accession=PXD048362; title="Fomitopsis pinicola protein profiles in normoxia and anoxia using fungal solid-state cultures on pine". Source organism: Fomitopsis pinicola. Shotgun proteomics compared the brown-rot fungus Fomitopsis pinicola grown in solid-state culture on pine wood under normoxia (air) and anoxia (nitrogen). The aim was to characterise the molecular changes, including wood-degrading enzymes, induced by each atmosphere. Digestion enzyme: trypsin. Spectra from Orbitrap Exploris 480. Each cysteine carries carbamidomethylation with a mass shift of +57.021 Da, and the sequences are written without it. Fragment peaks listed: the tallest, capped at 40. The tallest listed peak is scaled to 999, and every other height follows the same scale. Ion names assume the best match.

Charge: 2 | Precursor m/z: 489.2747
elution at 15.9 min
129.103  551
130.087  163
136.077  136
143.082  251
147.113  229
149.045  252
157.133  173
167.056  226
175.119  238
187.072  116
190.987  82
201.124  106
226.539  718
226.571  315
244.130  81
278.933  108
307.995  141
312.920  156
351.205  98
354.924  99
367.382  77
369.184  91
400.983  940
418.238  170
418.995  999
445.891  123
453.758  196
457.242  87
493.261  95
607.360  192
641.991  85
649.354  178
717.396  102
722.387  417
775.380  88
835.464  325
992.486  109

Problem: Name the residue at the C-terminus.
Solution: Lysine, symbol K.

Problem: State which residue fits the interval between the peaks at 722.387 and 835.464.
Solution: The match is leucine or isoleucine (L/I): gap 113.077, residue mass 113.084.

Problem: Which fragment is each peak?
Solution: 129.103 y1-H2O, 130.087 y1-NH3, 143.082 b2, 147.113 y1, 351.205 y3, 418.238 y7++, 453.758 y8++, 607.360 y5, 722.387 y6, 835.464 y7

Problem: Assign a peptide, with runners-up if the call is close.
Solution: AALDKQGFK
How sure: confident, 99%
Next best: n/a

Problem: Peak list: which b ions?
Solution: b2.

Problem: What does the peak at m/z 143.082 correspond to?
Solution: The ion at m/z 143.082 is b2, corresponding to the first 2 residues (AA), charge 1+.